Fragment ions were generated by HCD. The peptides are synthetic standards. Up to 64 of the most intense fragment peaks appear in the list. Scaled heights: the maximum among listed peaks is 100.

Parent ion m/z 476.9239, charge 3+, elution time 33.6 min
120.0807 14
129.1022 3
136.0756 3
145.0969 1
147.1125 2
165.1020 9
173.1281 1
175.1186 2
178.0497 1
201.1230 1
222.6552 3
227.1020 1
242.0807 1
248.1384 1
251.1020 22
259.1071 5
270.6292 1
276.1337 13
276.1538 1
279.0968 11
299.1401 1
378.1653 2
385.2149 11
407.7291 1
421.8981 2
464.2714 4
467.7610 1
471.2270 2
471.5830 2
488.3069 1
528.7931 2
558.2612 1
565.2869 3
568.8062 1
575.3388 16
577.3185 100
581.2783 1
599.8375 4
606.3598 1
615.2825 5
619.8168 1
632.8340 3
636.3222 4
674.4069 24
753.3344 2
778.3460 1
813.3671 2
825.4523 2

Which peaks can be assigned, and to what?
- y1, 175.1186
- y3++, 222.6552
- y7++, 407.7291
- y8++, 464.2714
- y9++, 528.7931
- y10++, 577.3185
- y10+++, 385.2149
- b2, 276.1337
- y10-NH3++, 568.8062
- y11-NH3++, 632.8340
- b2-NH3, 259.1071
- a2, 248.1384
- internal LS-CO, 173.1281
- internal LS, 201.1230
- internal PE, 227.1020
- imm F, 120.0807

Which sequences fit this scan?
FQPELSAPDLRR
Probability correct: 0.99